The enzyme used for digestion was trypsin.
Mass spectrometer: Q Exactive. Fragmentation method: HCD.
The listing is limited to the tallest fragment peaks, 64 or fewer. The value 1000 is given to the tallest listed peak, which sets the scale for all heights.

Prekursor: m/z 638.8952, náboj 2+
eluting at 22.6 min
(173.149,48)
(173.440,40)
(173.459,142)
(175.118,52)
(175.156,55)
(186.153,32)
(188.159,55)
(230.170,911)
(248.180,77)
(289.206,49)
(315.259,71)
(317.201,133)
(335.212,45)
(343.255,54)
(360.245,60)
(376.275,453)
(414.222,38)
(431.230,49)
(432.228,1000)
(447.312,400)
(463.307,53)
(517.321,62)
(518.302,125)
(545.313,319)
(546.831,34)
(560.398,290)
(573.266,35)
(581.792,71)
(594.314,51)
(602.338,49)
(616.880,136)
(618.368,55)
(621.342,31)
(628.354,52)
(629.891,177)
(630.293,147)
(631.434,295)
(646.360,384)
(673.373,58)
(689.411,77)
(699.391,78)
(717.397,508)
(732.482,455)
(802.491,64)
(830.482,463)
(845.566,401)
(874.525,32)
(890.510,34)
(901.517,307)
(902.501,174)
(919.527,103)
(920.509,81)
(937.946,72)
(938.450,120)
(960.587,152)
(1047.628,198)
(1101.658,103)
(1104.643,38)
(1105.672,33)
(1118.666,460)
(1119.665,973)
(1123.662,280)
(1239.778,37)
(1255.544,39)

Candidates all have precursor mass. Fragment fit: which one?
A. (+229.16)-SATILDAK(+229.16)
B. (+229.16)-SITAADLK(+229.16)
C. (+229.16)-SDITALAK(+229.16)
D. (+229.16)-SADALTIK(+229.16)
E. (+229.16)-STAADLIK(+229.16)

C
Per candidate, the matched b and y ions number 6 for A, 4 for B, 14 for C, 4 for D and 4 for E.

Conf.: 99%
Fragment assignments: 230.170 = tag ion, 289.206 = a1, 317.201 = b1, 376.275 = y1, 414.222 = b2-H2O, 432.228 = b2, 447.312 = y2, 517.321 = a3, 545.313 = b3, 560.398 = y3, 618.368 = a4, 628.354 = b4-H2O, 629.891 = precursor-H2O(2+), 631.434 = y4, 646.360 = b4, 699.391 = b5-H2O, 717.397 = b5, 732.482 = y5, 802.491 = a6, 830.482 = b6, 845.566 = y6, 901.517 = b7, 960.587 = y7